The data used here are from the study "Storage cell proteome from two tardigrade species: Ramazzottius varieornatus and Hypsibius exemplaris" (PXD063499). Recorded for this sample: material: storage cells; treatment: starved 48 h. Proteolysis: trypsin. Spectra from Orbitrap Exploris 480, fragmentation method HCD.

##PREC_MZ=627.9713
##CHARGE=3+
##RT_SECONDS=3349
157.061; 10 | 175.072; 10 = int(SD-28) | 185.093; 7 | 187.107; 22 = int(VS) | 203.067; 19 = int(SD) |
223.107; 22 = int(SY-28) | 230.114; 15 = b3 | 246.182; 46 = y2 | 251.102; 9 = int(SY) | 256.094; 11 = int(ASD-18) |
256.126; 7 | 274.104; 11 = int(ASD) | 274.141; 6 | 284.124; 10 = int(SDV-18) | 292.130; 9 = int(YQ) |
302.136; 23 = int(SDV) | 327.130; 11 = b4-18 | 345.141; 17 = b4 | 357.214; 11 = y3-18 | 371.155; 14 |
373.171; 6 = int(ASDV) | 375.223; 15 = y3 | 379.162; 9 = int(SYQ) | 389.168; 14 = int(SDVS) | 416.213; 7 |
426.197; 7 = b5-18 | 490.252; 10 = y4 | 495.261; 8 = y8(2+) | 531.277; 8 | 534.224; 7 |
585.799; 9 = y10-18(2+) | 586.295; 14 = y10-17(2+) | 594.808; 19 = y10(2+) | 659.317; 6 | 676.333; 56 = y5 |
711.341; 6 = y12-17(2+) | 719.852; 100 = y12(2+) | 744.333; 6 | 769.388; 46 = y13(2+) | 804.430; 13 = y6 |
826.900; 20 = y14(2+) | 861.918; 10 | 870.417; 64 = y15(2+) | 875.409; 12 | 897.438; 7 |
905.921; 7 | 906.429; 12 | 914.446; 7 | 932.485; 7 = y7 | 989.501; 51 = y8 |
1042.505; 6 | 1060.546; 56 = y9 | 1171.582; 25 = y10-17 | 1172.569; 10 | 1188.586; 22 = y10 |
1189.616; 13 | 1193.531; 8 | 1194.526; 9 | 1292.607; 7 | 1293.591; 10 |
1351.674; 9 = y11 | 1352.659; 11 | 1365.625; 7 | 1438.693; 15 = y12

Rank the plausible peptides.
AASDVSYQAGQKWDEVK
Confidence: 99%

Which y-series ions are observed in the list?
y2, y3, y4, y5, y6, y7, y8, y9, y10, y11, y12, y13, y14 and y15.

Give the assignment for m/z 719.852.
m/z 719.852 is identified as y12(2+), representing the last 12 residues (SYQAGQKWDEVK), charge 2+.